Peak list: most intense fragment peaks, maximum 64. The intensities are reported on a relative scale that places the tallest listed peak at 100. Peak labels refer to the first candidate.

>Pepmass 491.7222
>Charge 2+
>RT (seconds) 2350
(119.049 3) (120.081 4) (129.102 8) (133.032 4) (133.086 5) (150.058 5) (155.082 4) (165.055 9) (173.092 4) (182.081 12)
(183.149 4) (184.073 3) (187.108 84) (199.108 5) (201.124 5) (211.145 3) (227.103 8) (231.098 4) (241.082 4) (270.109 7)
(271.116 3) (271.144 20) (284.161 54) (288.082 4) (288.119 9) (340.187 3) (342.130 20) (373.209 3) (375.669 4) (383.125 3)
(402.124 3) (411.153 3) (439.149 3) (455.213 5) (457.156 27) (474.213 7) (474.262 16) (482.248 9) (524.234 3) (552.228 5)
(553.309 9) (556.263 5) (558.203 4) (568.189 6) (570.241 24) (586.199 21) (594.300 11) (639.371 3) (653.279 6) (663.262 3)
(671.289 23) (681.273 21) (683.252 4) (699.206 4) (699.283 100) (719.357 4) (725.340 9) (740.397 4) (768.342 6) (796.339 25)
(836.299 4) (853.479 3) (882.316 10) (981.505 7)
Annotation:
  187.108 y2 +PA
  284.161 y3 +P
  211.145 b2 +LP
  340.187 b3 +E
  455.213 b4 +D
  570.241 b5 +D
  699.283 b6 +E
  796.339 b7 +P
  552.228 b5-H2O
  681.273 b6-H2O
  183.149 a2
  671.289 a6
  768.342 a7
  199.108 PE-CO internal
  227.103 PE internal
  342.130 PED internal
  457.156 PEDD internal
  586.199 PEDDE internal
  683.252 PEDDEP internal
Proposed sequence: LPEDDEPPA, 99%
Theoretical neutral mass: 981.4291 Da; Explained intensity: 62%; Bonds covered: 6 of 8; Precursor neutral mass: 981.430 Da; Stretches of unproven order: L1-P2, P8-A9

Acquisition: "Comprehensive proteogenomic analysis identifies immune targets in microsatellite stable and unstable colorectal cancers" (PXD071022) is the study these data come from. The sample is from Homo sapiens. Experimental condition: material: primary tumor tissue (rectum); clinical group: rectum adenocarcinoma; extract: HLA class I peptides (W6/32 immunoprecipitation). Note that the peptides were measured with no protease digestion. Tandem mass spectra were obtained on Orbitrap Ascend.